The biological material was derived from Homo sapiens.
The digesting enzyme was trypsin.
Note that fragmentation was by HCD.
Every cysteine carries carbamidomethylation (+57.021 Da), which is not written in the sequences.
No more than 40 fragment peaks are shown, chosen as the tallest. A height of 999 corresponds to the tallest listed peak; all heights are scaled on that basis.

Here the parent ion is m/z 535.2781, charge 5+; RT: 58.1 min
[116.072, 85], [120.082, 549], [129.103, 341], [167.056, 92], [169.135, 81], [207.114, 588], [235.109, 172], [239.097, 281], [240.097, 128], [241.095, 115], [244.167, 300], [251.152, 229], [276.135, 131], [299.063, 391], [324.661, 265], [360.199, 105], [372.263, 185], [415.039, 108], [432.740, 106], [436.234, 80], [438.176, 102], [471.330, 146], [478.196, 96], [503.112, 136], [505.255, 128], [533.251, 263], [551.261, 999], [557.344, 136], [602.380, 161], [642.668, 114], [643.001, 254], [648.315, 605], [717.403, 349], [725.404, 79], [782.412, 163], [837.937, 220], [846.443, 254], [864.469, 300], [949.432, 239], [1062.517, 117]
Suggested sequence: IHGQDPVSFQDVKDEIFDMVKPK - firm, 99%
Molecular formula: C120H186N30O37S; Calculated mass: 2671.3316 Da; Error: +8.4 ppm; Bond coverage: 13 of 22; Measured neutral mass: 2671.354 Da
Fragment ions: 120.082 (imm. F), 129.103 (y1-H2O), 207.114 (internal SF-CO), 235.109 (internal SF), 244.167 (y2), 251.152 (b2), 276.135 (b5(2+)), 324.661 (b6(2+)), 372.263 (y3), 432.740 (y7(2+)), 436.234 (b4), 438.176 (internal HGQD), 471.330 (y4), 478.196 (internal SFQD), 533.251 (b5-H2O), 551.261 (b5), 602.380 (y5), 642.668 (y16(3+)), 643.001 (y16(3+) isotope), 648.315 (b6), 717.403 (y6), 782.412 (y13(2+)), 837.937 (y14-NH3(2+)), 846.443 (y14(2+)), 864.469 (y7)